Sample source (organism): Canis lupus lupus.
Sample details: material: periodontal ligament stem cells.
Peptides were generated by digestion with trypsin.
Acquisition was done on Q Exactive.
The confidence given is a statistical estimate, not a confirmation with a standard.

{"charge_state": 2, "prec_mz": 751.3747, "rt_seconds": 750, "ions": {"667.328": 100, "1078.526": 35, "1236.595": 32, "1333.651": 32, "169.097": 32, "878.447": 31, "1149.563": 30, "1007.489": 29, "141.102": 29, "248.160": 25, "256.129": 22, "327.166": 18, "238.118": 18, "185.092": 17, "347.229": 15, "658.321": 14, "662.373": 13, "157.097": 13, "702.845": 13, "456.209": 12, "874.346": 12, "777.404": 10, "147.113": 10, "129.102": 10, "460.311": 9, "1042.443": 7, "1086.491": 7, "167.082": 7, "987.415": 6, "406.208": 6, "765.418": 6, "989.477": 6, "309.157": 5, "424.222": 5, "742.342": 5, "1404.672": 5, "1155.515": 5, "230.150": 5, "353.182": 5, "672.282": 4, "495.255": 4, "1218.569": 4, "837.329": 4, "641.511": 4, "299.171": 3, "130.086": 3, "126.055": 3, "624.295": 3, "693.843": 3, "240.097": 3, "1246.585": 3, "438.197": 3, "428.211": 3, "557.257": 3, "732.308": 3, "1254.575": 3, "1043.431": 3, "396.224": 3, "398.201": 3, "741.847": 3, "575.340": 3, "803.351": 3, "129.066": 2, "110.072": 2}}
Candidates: {"PAPSAAETDSDIVTK": "99%"}
PTMs: none; Elemental formula: C63H104N16O26; Calculated monoisotopic mass: 1500.7308 Da; Error: +2.7 ppm; Intensity explained: 86%; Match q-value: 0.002; Organism: Canis lupus; Precursor neutral mass: 1500.735 Da; Residues whose order the peaks leave open: none
Peak annotations:
- y(1)-H2O, 129.102
- y(1)-NH3, 130.086
- a(2), 141.102
- y(1), 147.113
- PS-CO internal, 157.097
- PS-H2O internal, 167.082
- b(2), 169.097
- PS internal, 185.092
- y(2)-H2O, 230.150
- APS-H2O internal, 238.118
- y(2), 248.160
- APS internal, 256.129
- APSA internal, 327.166
- y(3), 347.229
- b(4), 353.182
- a(5), 396.224
- b(5)-H2O, 406.208
- b(5), 424.222
- PSAAE internal, 456.209
- y(4), 460.311
- b(6), 495.255
- PSAAET internal, 557.257
- y(5), 575.340
- b(7), 624.295
- y(13)-H2O²⁺, 658.321
- y(6), 662.373
- y(13)²⁺, 667.328
- y(14)-H2O²⁺, 693.843
- y(14)²⁺, 702.845
- y(7), 777.404
- y(8), 878.447
- y(9)-H2O, 989.477
- y(9), 1007.489
- y(10), 1078.526
- y(11), 1149.563
- b(12), 1155.515
- y(12), 1236.595
- b(13), 1254.575
- y(13), 1333.651
- y(14), 1404.672